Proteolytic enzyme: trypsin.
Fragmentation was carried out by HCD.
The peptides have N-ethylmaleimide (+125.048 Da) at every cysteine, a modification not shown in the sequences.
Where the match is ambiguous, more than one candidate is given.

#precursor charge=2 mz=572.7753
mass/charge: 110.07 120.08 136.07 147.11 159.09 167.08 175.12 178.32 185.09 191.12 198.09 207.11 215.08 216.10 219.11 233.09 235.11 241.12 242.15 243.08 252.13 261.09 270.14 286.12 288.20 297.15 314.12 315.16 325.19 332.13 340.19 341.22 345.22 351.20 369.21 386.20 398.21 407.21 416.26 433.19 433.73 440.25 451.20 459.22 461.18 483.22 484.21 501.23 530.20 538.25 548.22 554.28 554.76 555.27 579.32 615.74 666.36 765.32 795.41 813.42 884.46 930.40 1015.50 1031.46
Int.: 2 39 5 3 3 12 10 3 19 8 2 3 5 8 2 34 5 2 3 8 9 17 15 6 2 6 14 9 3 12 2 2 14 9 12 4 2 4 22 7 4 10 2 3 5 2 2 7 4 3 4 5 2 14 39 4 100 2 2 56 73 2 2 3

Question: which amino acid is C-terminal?
The residue is arginine (R).

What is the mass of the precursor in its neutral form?
Multiplying (m/z − 1.00728) by 2 gives a neutral mass of 1143.536 Da.

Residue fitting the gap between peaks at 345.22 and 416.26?
The spacing of 71.04 matches alanine (A), whose residue mass is 71.04.

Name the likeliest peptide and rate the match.
EMAFSYAGIR
Probability: 99%

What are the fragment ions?
120.08,immonium F
136.07,immonium Y
175.12,y(1)
191.12,internal AF-CO
207.11,internal FS-CO
219.11,internal AF
233.09,a(2)
235.11,internal FS
242.15,internal AGI
243.08,b(2)-H2O
261.09,b(2)
288.20,y(2)
314.12,b(3)-H2O
332.13,b(3)
345.22,y(3)
398.21,y(7)-H2O^2
407.21,y(7)^2
416.26,y(4)
433.73,y(8)-H2O^2
461.18,b(4)-H2O
548.22,b(5)-H2O
579.32,y(5)
666.36,y(6)
795.41,y(7)-H2O
813.42,y(7)
884.46,y(8)
1015.50,y(9)

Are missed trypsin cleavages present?
Zero.

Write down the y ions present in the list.
y1, y2, y3, y4, y5, y6, y7, y8 and y9.